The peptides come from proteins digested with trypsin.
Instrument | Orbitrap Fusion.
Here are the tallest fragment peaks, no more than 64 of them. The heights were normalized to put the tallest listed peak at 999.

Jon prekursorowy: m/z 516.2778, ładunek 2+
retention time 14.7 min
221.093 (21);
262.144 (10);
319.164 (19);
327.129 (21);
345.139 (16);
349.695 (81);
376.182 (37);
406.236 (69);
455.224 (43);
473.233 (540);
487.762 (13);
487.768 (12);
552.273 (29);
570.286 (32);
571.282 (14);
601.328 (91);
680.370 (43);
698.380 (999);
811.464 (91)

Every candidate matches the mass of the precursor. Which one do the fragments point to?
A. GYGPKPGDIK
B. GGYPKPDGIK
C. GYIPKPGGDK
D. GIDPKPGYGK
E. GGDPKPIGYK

Result: C, GYIPKPGGDK. b and y ions that find a matching peak: 4 for A, 1 for B, 10 for C, 1 for D and 4 for E.

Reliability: near certain
Identified fragments: 221.093 b2 | 319.164 y3 | 327.129 internal PGGD | 349.695 y7^2 | 376.182 y4 | 406.236 y8^2 | 455.224 y5-H2O | 473.233 y5 | 487.768 y9^2 | 552.273 internal PKPGGD | 601.328 y6 | 680.370 y7-H2O | 698.380 y7 | 811.464 y8